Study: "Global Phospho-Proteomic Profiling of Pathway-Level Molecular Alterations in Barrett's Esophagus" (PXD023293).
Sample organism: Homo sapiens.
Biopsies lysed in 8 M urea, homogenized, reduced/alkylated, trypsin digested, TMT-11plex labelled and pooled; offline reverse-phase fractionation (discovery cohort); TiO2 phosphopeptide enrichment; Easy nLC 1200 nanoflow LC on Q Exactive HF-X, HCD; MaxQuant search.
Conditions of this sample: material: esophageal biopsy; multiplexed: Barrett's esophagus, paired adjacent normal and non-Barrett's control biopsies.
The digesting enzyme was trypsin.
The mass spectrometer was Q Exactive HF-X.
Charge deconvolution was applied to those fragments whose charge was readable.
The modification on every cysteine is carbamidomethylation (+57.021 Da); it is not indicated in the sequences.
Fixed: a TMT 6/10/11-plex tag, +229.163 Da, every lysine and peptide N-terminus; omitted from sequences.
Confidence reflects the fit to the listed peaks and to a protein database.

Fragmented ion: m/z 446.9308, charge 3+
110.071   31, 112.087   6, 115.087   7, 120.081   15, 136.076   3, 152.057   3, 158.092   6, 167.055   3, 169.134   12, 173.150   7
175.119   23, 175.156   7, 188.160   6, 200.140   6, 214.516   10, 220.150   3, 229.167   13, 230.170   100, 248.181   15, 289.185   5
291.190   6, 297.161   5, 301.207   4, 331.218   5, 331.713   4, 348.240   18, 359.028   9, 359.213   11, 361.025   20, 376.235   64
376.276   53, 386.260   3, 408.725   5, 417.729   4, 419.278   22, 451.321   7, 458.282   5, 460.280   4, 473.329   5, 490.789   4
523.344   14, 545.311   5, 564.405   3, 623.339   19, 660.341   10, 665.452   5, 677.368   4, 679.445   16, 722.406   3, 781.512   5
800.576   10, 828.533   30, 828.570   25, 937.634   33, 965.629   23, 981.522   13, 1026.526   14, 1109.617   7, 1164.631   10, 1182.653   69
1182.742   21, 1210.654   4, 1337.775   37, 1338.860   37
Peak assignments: 376.276: y1 +K, 523.344: y2 +F, 679.445: y3 +R, 490.789: y6++ +VSD, 359.213: b1 +E, 458.282: b2 +V, 545.311: b3 +S, 660.341: b4 +D, 408.725: b5++ +R, 331.713: y3-NH3++, 331.218: a1, 112.087: R-NH3 immonium, 120.081: F immonium, 230.170: tag ion
Best candidate: EVSDRFK
Estimated probability: 0.99
Formula: C54[13C]8H101N13[15N]2O17; Calculated mass: 1337.7709 Da; Precursor mass error: -0.2 ppm; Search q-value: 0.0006; Protein match: Calpain-9 (CAPN9, O14815); Protein positions: 454-460; Protein's organism: Homo sapiens; Precursor neutral mass: 1337.771 Da; Residues whose order the peaks leave open: none